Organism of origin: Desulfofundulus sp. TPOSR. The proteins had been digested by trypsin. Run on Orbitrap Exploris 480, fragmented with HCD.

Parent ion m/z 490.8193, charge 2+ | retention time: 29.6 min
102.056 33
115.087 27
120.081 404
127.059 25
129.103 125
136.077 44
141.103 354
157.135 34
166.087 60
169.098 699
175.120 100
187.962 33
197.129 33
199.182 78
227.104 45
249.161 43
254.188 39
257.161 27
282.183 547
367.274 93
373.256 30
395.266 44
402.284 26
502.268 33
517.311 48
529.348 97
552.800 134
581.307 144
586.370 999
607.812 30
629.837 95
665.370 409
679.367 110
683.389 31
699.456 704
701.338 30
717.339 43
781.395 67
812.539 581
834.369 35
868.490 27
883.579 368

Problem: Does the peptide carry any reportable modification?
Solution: The answer is no.

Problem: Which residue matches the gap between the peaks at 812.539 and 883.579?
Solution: The observed gap, 71.040, agrees with the residue mass of alanine (A), 71.037.

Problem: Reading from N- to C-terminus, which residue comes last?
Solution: R = arginine.

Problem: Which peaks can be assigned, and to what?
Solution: 586.370 (y6), 699.456 (y7), 169.098 (b2), 812.539 (y8), 282.183 (b3), 883.579 (y9), 141.103 (a2), 175.120 (y1), 529.348 (y5), 367.274 (a4), 395.266 (b4), 254.188 (a3), 373.256 (y3), 257.161 (y2-17)

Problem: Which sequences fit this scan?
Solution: PALIGGVVVR, probability 0.95 or PALLGGVVVR, probability 0.05
Leucine and isoleucine cannot be told apart here.

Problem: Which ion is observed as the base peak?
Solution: That's y6 at m/z 586.370, in other words the last 6 residues (GGVVVR), charge 1+.

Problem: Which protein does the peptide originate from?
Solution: ATP synthase subunit delta (atpH, A0A1M6HNW3, Desulfofundulus thermosubterraneus), residues 146 to 155 (not unique: other genes encoding it, 1).

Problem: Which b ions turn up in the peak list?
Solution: b2, b3 and b4.